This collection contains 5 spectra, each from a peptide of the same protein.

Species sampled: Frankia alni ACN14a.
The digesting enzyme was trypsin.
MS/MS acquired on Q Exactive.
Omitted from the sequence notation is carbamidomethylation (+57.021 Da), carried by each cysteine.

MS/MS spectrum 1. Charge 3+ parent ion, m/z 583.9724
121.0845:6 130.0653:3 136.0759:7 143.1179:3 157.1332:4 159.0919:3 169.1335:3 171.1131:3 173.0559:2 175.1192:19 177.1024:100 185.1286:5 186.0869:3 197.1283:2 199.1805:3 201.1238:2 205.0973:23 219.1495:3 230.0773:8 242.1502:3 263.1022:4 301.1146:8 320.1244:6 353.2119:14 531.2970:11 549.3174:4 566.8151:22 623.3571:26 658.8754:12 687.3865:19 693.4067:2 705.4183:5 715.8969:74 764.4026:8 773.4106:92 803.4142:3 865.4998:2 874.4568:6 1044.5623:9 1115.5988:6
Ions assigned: 177.1024 = a2, 773.4106 = y15²⁺, 715.8969 = y14²⁺, 623.3571 = y11²⁺, 205.0973 = b2, 566.8151 = y10²⁺, 175.1192 = y1, 687.3865 = y13²⁺, 353.2119 = y5²⁺, 658.8754 = y12²⁺, 531.2970 = y9²⁺, 1044.5623 = y9-NH3, 764.4026 = y15-H2O²⁺, 301.1146 = int DGGA, 230.0773 = int DGG, 1115.5988 = y10-NH3, 874.4568 = y7-NH3, 320.1244 = b3, 705.4183 = y5, 185.1286 = int AL, 549.3174 = y4, 263.1022 = int FD, 157.1332 = int AL-CO, 242.1502 = int GAL, 803.4142 = y6-NH3, 186.0869 = int GGA, 171.1131 = int GL, 143.1179 = int GL-CO, 173.0559 = int DG
Ranking:
- GFDGGALAGLADRFVQR (99%)

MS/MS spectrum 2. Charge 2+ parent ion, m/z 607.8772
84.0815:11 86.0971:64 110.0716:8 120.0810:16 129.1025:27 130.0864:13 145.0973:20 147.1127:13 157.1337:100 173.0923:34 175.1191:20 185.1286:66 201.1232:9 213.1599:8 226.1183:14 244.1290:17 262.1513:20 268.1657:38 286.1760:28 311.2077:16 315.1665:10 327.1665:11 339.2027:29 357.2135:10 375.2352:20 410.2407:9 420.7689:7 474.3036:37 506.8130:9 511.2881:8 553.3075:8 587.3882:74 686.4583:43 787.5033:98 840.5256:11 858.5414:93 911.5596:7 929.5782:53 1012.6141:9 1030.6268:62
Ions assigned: 157.1337 = a2, 787.5033 = y7, 858.5414 = y8, 587.3882 = y5, 185.1286 = b2, 86.0971 = imm. L/I, 1030.6268 = y10, 929.5782 = y9, 686.4583 = y6, 268.1657 = b3-H2O, 474.3036 = y4, 173.0923 = int TA, 339.2027 = b4-H2O, 286.1760 = b3, 145.0973 = int TA-CO, 262.1513 = y2, 375.2352 = y3, 175.1191 = y1, 244.1290 = int TAA, 226.1183 = int TAA-H2O, 840.5256 = b9, 357.2135 = b4, 201.1232 = int TV, 1012.6141 = y10-H2O, 506.8130 = y10-H2O²⁺, 410.2407 = b5-H2O, 511.2881 = b6-H2O, 213.1599 = int VL, 420.7689 = y8-H2O²⁺, 911.5596 = y9-H2O
Ranking:
- ALTAATVLVLSR (99%)

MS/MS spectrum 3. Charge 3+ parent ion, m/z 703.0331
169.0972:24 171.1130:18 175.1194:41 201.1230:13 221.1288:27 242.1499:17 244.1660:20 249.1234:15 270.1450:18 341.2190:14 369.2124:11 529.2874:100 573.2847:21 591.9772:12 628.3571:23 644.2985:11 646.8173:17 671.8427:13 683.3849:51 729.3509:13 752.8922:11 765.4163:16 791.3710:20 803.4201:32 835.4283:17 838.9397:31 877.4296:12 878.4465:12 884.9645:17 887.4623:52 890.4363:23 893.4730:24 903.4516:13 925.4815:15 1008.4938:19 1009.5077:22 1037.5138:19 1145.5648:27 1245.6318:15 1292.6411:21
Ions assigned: 529.2874 = y4, 887.4623 = y15²⁺, 175.1194 = y1, 803.4201 = y13²⁺, 838.9397 = y14²⁺, 1145.5648 = y9, 169.0972 = int PA, 893.4730 = y7, 628.3571 = y5, 1292.6411 = y10, 573.2847 = y9²⁺, 1008.4938 = y8, 270.1450 = int PAT, 171.1130 = b2, 646.8173 = y10²⁺, 765.4163 = y6, 671.8427 = b12²⁺, 201.1230 = int TV, 591.9772 = y15³⁺, 752.8922 = y12²⁺, 369.2124 = int PATV
Ranking:
- GIYPATVLFHDQHVPAWR (99%)

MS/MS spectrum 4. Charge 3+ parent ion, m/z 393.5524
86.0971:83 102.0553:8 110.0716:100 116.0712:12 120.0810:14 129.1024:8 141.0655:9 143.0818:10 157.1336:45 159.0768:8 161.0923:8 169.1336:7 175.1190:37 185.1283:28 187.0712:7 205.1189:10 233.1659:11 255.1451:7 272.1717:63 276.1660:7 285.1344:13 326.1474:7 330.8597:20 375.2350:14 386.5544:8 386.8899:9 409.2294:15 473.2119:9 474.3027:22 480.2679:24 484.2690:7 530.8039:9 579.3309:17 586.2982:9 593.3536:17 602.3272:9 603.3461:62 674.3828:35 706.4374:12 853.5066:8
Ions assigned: 110.0716 = imm. H, 86.0971 = imm. L/I, 272.1717 = y2, 157.1336 = int LA-CO, 175.1190 = y1, 185.1283 = int LA, 480.2679 = y4, 330.8597 = y8³⁺, 593.3536 = y5, 409.2294 = y3, 120.0810 = imm. F, 285.1344 = int HF, 706.4374 = y6, 205.1189 = y3²⁺, 473.2119 = b4, 586.2982 = b5, 161.0923 = a2, 853.5066 = y7, 326.1474 = b3, 255.1451 = y2-NH3
Ranking:
- STHFLLAHPR (99%)

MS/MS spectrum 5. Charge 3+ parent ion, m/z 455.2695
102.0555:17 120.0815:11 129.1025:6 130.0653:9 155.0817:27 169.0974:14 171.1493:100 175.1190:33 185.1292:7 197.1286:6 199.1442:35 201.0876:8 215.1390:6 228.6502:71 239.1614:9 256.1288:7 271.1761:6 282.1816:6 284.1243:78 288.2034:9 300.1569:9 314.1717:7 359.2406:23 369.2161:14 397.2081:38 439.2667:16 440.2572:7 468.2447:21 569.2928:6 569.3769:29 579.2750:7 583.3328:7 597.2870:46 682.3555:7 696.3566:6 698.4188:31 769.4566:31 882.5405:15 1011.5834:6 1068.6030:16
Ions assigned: 171.1493 = a2, 284.1243 = int PGE, 228.6502 = y4²⁺, 597.2870 = int PGELAE, 397.2081 = int PGEL, 199.1442 = b2, 175.1190 = y1, 698.4188 = y6, 769.4566 = y7, 569.3769 = y5, 155.0817 = int PG, 359.2406 = y3, 468.2447 = int PGELA, 102.0555 = imm. E, 1068.6030 = y10, 439.2667 = y4-NH3, 882.5405 = y8, 169.0974 = int PA, 300.1569 = int GEL, 288.2034 = y2, 201.0876 = int AE, 583.3328 = y11²⁺, 185.1292 = int LA, 314.1717 = int ELA, 1011.5834 = y9, 271.1761 = y2-NH3, 197.1286 = int VP, 282.1816 = int LPA
Ranking:
- VVPGELAELPALR (99%)

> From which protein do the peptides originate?
Nucleotide-binding protein (FRAAL6506, Q0RBQ5).

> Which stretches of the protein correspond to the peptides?
VVPGELAELPALR (94-106), GFDGGALAGLADRFVQR (107-123), ALTAATVLVLSR (190-201), STHFLLAHPR (347-356), GIYPATVLFHDQHVPAWR (369-386).

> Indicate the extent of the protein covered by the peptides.
Residues covered: 70; residues in the protein: 475; coverage: 15%.